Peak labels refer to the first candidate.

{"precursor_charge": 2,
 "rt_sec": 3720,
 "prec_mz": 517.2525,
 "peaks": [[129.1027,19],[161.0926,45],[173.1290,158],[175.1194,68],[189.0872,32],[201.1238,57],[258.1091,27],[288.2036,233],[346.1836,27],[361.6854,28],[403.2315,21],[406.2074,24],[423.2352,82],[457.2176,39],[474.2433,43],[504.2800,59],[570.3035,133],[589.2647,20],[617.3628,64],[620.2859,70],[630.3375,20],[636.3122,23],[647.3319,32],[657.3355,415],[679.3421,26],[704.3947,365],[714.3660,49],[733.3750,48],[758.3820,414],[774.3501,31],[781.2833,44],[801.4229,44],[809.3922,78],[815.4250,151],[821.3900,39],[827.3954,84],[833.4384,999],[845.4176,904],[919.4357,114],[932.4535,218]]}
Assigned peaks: y1 at 175.1194; y3 at 423.2352; y4 at 570.3035; y5 at 657.3355; y6 at 758.3820; y7 at 845.4176; y8 at 932.4535; b2 at 189.0872; y3-NH3 at 406.2074; b3-H2O at 258.1091; a2 at 161.0926
Proposed peptide: TSSTSFTFR
ID confidence: almost certain
Mods: none | Formula: C45H68N12O16 | Monoisotopic mass: 1032.4876 Da | Error: +2.7 ppm | Explained intensity: 44% | Precursor neutral mass: 1032.490 Da | Specificity: one end was not made by the enzyme | Residues the ladder does not order: T7-F8

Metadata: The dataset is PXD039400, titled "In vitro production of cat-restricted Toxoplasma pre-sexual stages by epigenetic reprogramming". Organisms in this study: Homo sapiens and Toxoplasma gondii RH. Conditions of this sample: strain: RH AP2XII-1 mAID / AP2XI-2 mAID; material: infected human foreskin fibroblast cells; genotype: AP2XII-1 and AP2XI-2 conditional double knockdown (auxin-inducible degron); treatment: indole-3-acetic acid (AP2 depletion); time: 48 h; medium: DMEM with 10% fetal bovine serum. The enzyme used for digestion was trypsin. What were the spectra measured on? Q Exactive HF.